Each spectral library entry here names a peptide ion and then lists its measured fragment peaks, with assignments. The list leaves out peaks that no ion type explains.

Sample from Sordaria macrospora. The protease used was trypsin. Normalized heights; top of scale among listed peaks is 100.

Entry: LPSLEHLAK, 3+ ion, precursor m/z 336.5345
70.063, int 63 = imm P
84.081, int 9 = imm K-NH3
86.097, int 100 = imm L/I
110.072, int 8 = imm H
129.102, int 10 = y1-H2O
130.086, int 7 = y1-NH3
147.113, int 11 = y1
157.098, int 10 = internal PS-CO
157.134, int 4 = internal LA-CO
167.082, int 3 = internal PS-H2O
183.149, int 3 = a2
185.092, int 8 = internal PS
185.129, int 1 = internal LA
200.141, int 1 = y2-H2O
201.123, int 5 = y2-NH3
211.144, int 1 = b2
218.150, int 9 = y2
249.099, int 2 = internal EH-H2O
251.150, int 4 = internal HL
267.110, int 4 = internal EH
280.165, int 2 = b3-H2O
298.174, int 1 = b3
298.841, int 1 = y8^3
331.233, int 7 = y3
355.714, int 1 = y6^2
362.183, int 1 = internal LEH-H2O
380.193, int 7 = internal LEH
399.229, int 5 = y7^2
427.218, int 3 = internal PSLE
447.755, int 5 = y8^2
451.229, int 2 = internal EHLA
467.221, int 7 = internal SLEH
468.294, int 8 = y4
564.279, int 9 = internal PSLEH
579.322, int 3 = y5-H2O
580.310, int 7 = y5-NH3
597.338, int 16 = y5
677.358, int 2 = b6
710.420, int 9 = y6
779.438, int 2 = y7-H2O
797.452, int 19 = y7
Conf.: high, 99%

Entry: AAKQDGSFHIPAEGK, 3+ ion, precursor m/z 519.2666
115.087, int 12 = a2
120.081, int 10 = imm F
129.102, int 72 = y1-H2O
130.086, int 11 = y1-NH3
141.102, int 5 = internal PA-CO
143.081, int 7 = b2
147.113, int 12 = y1
169.097, int 12 = internal PA
186.123, int 7 = y2-H2O
187.107, int 3 = y2-NH3
200.139, int 6 = internal AK
204.134, int 30 = y2
223.155, int 4 = internal HI-CO
244.093, int 2 = internal QD
251.149, int 3 = internal HI
298.139, int 17 = internal PAE
315.165, int 10 = y3-H2O
333.176, int 9 = y3
355.161, int 7 = internal PAEG
376.208, int 2 = y7^2
399.233, int 3 = b4
404.214, int 7 = y4
471.724, int 10 = b9^2
483.257, int 8 = y5-H2O
501.265, int 100 = y5
514.266, int 5 = b5
614.350, int 21 = y6
634.308, int 2 = y12-H2O^2
658.313, int 2 = b7
751.408, int 6 = y7
787.368, int 4 = b8-H2O
788.359, int 3 = b8-NH3
805.384, int 10 = b8
914.446, int 13 = a9
942.444, int 10 = b9
1027.527, int 2 = a10
1042.526, int 2 = y10
1055.521, int 6 = b10
1140.533, int 2 = y11-NH3
1268.588, int 11 = y12-NH3
1413.701, int 6 = y13
Conf.: high, 99%

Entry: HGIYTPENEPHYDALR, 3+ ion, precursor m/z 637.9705
167.092, int 5 = a2
175.119, int 19 = y1
195.087, int 52 = b2
199.108, int 6 = internal TP
207.123, int 4 = internal PH-CO
226.081, int 3 = internal EN-H2O
227.101, int 9 = internal PE
235.119, int 14 = internal PH
237.123, int 5 = internal YT-CO
244.092, int 3 = internal EN
265.118, int 7 = internal YT
288.202, int 5 = y2
290.161, int 21 = b3-H2O
308.171, int 26 = b3
334.175, int 7 = internal GIY
341.145, int 11 = internal PEN
359.239, int 25 = y3
387.698, int 15 = y6^2
435.222, int 3 = internal GIYT
436.224, int 26 = y7^2
470.185, int 12 = internal PENE
471.234, int 12 = b4
474.264, int 12 = y4
491.737, int 3 = y8-H2O^2
554.271, int 27 = b5-H2O
572.282, int 25 = b5
631.967, int 5 = p-H2O^3
670.814, int 33 = y11^2
721.335, int 10 = y12^2
774.385, int 20 = y6
777.336, int 3 = b13^2
798.380, int 15 = b7
871.441, int 100 = y7
894.402, int 3 = b8-H2O
912.416, int 10 = b8
1000.476, int 10 = y8
1013.465, int 7 = a9
1023.438, int 4 = b9-H2O
1041.463, int 23 = b9
1114.514, int 15 = y9
1243.562, int 7 = y10
1340.614, int 52 = y11
1441.653, int 5 = y12
1911.889, int 48 = p
Conf.: high, 99%